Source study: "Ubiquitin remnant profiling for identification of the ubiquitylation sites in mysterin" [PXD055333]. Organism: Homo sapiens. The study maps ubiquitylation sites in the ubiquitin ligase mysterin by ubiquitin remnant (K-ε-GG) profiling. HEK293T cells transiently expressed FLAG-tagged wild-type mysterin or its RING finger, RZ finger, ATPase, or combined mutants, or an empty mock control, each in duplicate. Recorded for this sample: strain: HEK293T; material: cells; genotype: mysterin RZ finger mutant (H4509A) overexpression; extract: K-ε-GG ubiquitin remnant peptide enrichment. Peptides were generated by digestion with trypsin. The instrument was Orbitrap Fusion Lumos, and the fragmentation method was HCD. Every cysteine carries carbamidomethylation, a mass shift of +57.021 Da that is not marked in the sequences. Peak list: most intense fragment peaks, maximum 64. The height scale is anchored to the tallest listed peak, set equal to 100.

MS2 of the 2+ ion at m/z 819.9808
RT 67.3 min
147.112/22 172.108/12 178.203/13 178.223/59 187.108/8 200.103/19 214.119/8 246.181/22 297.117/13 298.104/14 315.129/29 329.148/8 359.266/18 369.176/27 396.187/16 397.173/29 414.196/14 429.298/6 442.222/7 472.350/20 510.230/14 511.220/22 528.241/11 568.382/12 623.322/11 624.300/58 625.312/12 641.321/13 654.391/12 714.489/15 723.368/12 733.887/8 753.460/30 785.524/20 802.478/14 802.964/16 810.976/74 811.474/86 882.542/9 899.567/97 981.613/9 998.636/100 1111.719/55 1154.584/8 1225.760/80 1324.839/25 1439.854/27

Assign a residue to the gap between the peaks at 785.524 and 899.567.
Gap: 114.043 | Match: asparagine (N) | Residue mass: 114.043

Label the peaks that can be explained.
147.112 y(1) | 172.108 a(2) | 200.103 b(2) | 214.119 int. VN | 246.181 y(2) | 297.117 b(3)-H2O | 298.104 b(3)-NH3 | 315.129 b(3) | 329.148 int. DVN | 359.266 y(3) | 396.187 b(4)-H2O | 397.173 b(4)-NH3 | 414.196 b(4) | 472.350 y(4) | 510.230 b(5)-H2O | 511.220 b(5)-NH3 | 528.241 b(5) | 568.382 int. K[GG]LLV | 623.322 b(6)-H2O | 624.300 b(6)-NH3 | 641.321 b(6) | 714.489 y(5) | 723.368 b(7)-NH3 | 785.524 y(6) | 810.976 parent-H2O++ | 811.474 parent-NH3++ | 882.542 y(7)-NH3 | 899.567 y(7) | 981.613 y(8)-NH3 | 998.636 y(8) | 1111.719 y(9) | 1225.760 y(10) | 1324.839 y(11) | 1439.854 y(12)

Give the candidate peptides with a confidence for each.
QADVNLVNAK[GG]LLVK [secure, 99%]

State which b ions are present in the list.
b2, b3, b4, b5 and b6.

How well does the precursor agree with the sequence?
The error is +0.4 ppm relative to the theoretical m/z of 819.9805.

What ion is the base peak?
m/z 998.636 represents y(8), namely the last 8 residues (VNAKLLVK), charge 1+.